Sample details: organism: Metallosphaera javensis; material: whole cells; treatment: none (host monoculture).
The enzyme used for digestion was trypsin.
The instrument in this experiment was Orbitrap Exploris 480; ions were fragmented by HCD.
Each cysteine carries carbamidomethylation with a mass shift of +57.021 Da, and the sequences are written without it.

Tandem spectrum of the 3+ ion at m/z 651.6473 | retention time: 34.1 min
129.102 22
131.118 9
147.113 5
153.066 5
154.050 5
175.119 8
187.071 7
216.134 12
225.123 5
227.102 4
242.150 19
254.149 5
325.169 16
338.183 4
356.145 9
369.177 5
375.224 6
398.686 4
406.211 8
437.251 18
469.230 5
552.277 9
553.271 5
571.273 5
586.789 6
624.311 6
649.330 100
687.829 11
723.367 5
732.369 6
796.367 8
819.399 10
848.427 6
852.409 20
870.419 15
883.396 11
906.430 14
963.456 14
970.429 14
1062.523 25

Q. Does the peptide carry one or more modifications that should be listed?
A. Yes, record oxidation on M12.

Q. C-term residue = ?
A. Arginine, written R.

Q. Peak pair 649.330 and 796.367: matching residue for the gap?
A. The distance between the peaks is 147.037, which fits the residue mass of methionine (M) with oxidation, 147.035.

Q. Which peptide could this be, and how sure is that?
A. EGISKPEEISSM(ox)PDVYR
Match confidence: 0.99
Other candidates: none

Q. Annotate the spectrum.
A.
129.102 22 ?
131.118 9 ?
147.113 5 ?
153.066 5 ?
154.050 5 ?
175.119 8 y1
187.071 7 b2
216.134 12 int(SK)
225.123 5 ?
227.102 4 int(PE)
242.150 19 ?
254.149 5 ?
325.169 16 y5++
338.183 4 y2
356.145 9 int(PEE)
369.177 5 b4-H2O
375.224 6 ?
398.686 4 y6++
406.211 8 ?
437.251 18 y3
469.230 5 int(PEEI)
552.277 9 y4
553.271 5 ?
571.273 5 ?
586.789 6 ?
624.311 6 ?
649.330 100 y5
687.829 11 ?
723.367 5 b7-H2O
732.369 6 y6-CH4SO
796.367 8 y6
819.399 10 y7-CH4SO
848.427 6 ?
852.409 20 b8-H2O
870.419 15 b8
883.396 11 y7
906.430 14 y8-CH4SO
963.456 14 ?
970.429 14 y8
1062.523 25 ?
Probable second peptide in the scan: IQVDGNTAVAMGK/2 at m/z 652.34, with 147.113 (y1), 242.150 (b2), 406.211 (y4), 848.427 (y9), 963.456 (y10), 1062.523 (y11)